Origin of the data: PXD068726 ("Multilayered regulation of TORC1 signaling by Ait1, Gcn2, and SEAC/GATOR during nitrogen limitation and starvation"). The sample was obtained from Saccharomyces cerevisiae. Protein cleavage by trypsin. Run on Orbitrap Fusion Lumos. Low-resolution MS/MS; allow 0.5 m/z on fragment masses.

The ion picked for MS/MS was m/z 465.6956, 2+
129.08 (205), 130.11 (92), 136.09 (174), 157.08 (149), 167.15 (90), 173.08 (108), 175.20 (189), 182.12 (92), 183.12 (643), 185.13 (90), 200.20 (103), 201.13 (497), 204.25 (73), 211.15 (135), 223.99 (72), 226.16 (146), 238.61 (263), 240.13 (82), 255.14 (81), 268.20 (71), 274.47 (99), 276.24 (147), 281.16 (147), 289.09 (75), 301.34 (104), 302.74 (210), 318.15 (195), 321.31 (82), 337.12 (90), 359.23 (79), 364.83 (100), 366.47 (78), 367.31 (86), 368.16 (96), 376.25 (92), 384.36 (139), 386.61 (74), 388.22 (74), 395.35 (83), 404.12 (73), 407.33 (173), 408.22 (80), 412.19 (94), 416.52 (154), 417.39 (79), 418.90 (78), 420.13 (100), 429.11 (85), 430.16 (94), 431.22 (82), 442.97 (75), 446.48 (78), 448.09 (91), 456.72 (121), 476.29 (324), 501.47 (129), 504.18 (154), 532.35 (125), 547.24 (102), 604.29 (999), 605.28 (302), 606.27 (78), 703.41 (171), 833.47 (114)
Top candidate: EVGAS[Phospho]MTR (very strong, 99%)
Modified residues: phosphorylation on S5 | Molecular formula: C33H60N11O16PS | Backbone bonds with an ion: 3 of 7 | Protein: Glutamine--fructose-6-phosphate aminotransferase [isomerizing] (GFA1, P14742) | Residues: 328-335 | Species: Saccharomyces cerevisiae | Neutral mass: 929.377 Da
Peak identities: y1-H2O 157.08, y1 175.20, a2 201.13, b2-H2O 211.15, b3-H2O 268.20, y2 276.24, y3 407.33, precursor-H2O(2+) 456.72, y4-H3PO4 476.29, y5-H3PO4 547.24, y6-H3PO4 604.29, y6-H3PO4+i 605.28, y7-H3PO4 703.41